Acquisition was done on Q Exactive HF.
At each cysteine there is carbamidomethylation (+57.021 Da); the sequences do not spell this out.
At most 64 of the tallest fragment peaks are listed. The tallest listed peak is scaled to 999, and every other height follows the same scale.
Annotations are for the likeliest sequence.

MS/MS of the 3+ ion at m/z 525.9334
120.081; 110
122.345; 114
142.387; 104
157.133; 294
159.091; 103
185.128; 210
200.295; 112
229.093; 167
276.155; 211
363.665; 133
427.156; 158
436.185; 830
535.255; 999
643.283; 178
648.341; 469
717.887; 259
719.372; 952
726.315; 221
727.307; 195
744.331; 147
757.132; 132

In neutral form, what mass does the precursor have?
1574.778 Da [(m/z − 1.00728) × 3].

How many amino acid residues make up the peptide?
Its length is 13 residues.

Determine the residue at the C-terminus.
Lysine (K).

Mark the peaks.
internal-IA-CO 157.133
immonium W 159.091
internal-IA 185.128
internal-NN 229.093
y2 276.155
y3 436.185
y4 535.255
b5 643.283
y5 648.341
y6 719.372
b6-H2O 726.315
b6-NH3 727.307
b6 744.331

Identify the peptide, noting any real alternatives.
WINNDTIAIVCEK
Chance of being right: 99%

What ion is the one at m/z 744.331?
What appears at m/z 744.331 is b6, namely the first 6 residues (WINNDT), charge 1+.

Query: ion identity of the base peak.
Ion y4 is the peak at m/z 535.255: the last 4 residues (VCEK), charge 1+.

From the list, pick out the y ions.
y2, y3, y4, y5 and y6.